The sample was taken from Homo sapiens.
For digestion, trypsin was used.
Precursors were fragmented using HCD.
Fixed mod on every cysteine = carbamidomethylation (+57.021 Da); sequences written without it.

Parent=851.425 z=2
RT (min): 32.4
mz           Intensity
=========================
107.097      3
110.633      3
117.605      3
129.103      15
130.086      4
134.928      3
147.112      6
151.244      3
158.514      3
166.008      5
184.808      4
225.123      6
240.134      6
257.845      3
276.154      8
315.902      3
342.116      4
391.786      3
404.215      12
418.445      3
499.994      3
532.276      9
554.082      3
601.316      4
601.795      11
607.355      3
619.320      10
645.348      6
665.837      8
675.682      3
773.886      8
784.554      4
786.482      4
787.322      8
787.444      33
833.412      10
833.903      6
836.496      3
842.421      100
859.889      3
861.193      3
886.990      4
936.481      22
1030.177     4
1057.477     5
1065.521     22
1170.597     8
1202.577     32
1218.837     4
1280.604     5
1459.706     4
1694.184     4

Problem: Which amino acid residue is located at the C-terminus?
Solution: K, lysine.

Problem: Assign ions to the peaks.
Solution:
- 129.10: y1-H2O+
- 130.09: y1-NH3+
- 147.11: y1+
- 225.12: b2-H2O+
- 276.15: y2+
- 404.22: y4+
- 532.28: y5+
- 601.80: y11++
- 619.32: b5-H2O+
- 645.35: y6+
- 665.84: y12++
- 773.89: y14++
- 842.42: parent-H2O++
- 936.48: y9+
- 1057.48: b9+
- 1065.52: y10+
- 1170.60: b10+
- 1202.58: y11+
- 1280.60: b11-H2O+
- 1459.71: y13+

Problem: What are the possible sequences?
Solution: [+42.0106]-LSEKHEGSFIQGAEK
ID confidence: 0.99

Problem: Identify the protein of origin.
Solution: Complement component C6 (C6, P13671), residues 425 to 439.

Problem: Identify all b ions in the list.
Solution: b9 and b10.